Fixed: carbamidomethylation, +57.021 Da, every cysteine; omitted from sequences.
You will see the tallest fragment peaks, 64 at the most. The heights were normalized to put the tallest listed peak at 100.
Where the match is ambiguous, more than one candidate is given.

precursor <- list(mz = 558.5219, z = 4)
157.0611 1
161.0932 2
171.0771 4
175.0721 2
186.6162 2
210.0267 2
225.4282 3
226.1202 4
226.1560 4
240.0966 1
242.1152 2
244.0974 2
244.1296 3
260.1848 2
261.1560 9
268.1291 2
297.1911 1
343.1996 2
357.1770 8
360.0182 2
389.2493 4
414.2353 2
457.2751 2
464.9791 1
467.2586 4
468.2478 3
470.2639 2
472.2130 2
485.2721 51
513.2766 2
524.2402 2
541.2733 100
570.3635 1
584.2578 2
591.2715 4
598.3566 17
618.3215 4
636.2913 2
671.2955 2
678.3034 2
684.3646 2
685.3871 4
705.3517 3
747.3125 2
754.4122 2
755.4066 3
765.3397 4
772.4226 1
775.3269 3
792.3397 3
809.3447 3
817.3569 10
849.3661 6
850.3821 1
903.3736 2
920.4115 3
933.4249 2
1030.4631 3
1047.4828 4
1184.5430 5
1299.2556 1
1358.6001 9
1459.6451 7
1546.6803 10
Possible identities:
1. KPSTAISSTSSHNNNSNDKNK 99%
Modifications: none | Molecular formula: C88H147N31O37 | Intensity explained: 55% | Bonds covered: 15 of 20 | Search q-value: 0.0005 | Organism: Saccharomyces cerevisiae | Observed mass: 2230.058 Da
Interpreted peaks: SS-H2O internal (157.0611), SS internal (175.0721), y3-NH3^2 (186.6162), b2 (226.1560), y2-NH3 (244.1296), y2 (261.1560), b7^2 (343.1996), PSTA internal (357.1770), y3 (389.2493), b4 (414.2353), a5 (457.2751), b5-H2O (467.2586), b5-NH3 (468.2478), PSTAI internal (470.2639), NDKN internal (472.2130), b5 (485.2721), y9^2 (524.2402), a6 (570.3635), y10-NH3^2 (584.2578), b6 (598.3566), y5 (618.3215), y11^2 (636.2913), y12-NH3^2 (671.2955), b7 (685.3871), y6 (705.3517), b8-H2O (754.4122), y14-NH3^2 (765.3397), b8 (772.4226), y15^2 (817.3569), y8 (933.4249), y9-NH3 (1030.4631), y9 (1047.4828), y10 (1184.5430), y12 (1358.6001), y13 (1459.6451), y14 (1546.6803)

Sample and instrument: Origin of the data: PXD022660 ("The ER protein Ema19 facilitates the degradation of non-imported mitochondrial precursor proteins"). Species listed for the study: Chlamydomonas reinhardtii and Saccharomyces cerevisiae. Sample details: material: cell lysate; medium: full medium with 2% glucose; extract: GFP-Trap co-immunoprecipitation, on-bead tryptic digest. Proteins were cut into peptides with trypsin. Instrument used: Q Exactive HF. Peaks come from MaxQuant's processed lists, in which most multiply charged fragments are given as 1+.